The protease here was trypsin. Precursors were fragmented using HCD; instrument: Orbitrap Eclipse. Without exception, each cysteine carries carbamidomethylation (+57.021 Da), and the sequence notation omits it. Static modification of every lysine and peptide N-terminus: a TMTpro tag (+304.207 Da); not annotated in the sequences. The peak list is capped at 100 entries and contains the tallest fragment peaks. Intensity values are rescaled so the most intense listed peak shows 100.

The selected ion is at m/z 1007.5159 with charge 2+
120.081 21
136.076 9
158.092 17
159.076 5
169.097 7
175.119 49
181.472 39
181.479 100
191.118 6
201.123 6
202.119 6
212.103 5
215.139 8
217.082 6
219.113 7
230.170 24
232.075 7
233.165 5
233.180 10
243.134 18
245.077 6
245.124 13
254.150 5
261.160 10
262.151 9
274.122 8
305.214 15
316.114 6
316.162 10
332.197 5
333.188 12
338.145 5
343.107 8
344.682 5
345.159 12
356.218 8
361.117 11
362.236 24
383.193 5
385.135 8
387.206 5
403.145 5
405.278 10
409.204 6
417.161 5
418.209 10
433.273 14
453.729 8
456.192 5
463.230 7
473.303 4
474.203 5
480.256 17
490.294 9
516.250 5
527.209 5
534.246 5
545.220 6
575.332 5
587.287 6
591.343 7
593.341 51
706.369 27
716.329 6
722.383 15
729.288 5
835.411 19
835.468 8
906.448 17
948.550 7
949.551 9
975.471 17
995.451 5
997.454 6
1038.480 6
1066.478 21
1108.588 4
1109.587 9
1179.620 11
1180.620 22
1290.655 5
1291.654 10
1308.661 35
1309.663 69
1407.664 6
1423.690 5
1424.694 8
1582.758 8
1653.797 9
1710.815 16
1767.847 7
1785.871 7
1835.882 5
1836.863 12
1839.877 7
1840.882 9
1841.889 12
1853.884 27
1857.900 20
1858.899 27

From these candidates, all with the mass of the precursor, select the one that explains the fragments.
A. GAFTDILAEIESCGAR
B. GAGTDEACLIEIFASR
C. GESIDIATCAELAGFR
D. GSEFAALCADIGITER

The answer is GAGTDEACLIEIFASR, option B. In terms of matched b and y ions, the counts are 4 for A, 20 for B, 3 for C and 3 for D.

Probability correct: 99%
Peak annotations:
| m/z | ion |
|---|---|
| 593.341 | y5 |
| 175.119 | y1 |
| 1308.661 | y11 |
| 706.369 | b5 |
| 362.236 | b1 |
| 1066.478 | b8 |
| 120.081 | imm F |
| 835.411 | b6 |
| 906.448 | b7 |
| 480.256 | y4 |
| 158.092 | y1-NH3 |
| 305.214 | tag ion |
| 722.383 | y6 |
| 433.273 | b2 |
| 245.124 | y2-NH3 |
| 345.159 | internal ACL |
| 333.188 | y3 |
| 1179.620 | y10 |
| 361.117 | internal EAC |
| 316.162 | y3-NH3 |
| 405.278 | a2 |
| 490.294 | b3 |
| 262.151 | y2 |
| 343.107 | internal EAC-H2O |
| 356.218 | internal LIE |
| 835.468 | y7 |
| 1424.694 | y12 M+1 |
| 948.550 | y8 |
| 591.343 | b4 |
| 463.230 | y4-NH3 |
| 1038.480 | a8 |
| 316.114 | internal DEA |
| 1290.655 | y11-H2O |
| 474.203 | internal EACL |
| 387.206 | internal CLI |
| 516.250 | internal CLIE |
| 403.145 | internal GTDE |
| 417.161 | internal TDEA |
| 1423.690 | y12 |
| 575.332 | y5-H2O |
| 332.197 | internal IFA |
| 1108.588 | y9 |